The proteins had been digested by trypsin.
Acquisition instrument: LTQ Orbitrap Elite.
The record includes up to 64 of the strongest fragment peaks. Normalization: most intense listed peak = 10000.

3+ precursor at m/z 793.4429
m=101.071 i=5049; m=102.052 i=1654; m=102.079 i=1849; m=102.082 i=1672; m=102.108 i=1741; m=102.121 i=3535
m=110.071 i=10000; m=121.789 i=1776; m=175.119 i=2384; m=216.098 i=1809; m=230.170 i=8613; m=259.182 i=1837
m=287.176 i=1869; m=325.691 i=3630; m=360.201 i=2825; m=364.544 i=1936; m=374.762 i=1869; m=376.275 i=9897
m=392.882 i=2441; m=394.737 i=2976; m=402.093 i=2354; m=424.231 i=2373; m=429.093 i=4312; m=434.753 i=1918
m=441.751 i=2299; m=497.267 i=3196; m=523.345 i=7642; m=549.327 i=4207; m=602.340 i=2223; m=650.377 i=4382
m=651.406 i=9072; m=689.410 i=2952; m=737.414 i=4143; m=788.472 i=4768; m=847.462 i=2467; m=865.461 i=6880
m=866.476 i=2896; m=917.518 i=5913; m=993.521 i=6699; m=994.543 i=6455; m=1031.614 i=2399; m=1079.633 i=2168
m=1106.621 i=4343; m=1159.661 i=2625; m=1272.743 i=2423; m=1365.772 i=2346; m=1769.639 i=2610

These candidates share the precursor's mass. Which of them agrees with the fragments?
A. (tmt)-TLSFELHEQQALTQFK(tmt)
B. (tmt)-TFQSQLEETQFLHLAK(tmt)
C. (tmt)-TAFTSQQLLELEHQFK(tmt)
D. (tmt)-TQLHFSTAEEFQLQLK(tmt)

The answer is C, (tmt)-TAFTSQQLLELEHQFK(tmt). Ion types: b and y; matched: 3 for A, 1 for B, 12 for C and 1 for D.

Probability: 99%
Interpreted peaks:
| m/z | ion |
|---|---|
| 376.28 | y1+ |
| 523.35 | y2+ |
| 651.41 | y3+ |
| 788.47 | y4+ |
| 394.74 | y4++ |
| 917.52 | y5+ |
| 1272.74 | y8+ |
| 549.33 | b3+ |
| 650.38 | b4+ |
| 737.41 | b5+ |
| 865.46 | b6+ |
| 993.52 | b7+ |
| 1106.62 | b8+ |
| 847.46 | b6-H2O+ |
| 216.10 | int SQ |
| 101.07 | immonium Q |
| 110.07 | immonium H |
| 230.17 | whole tag |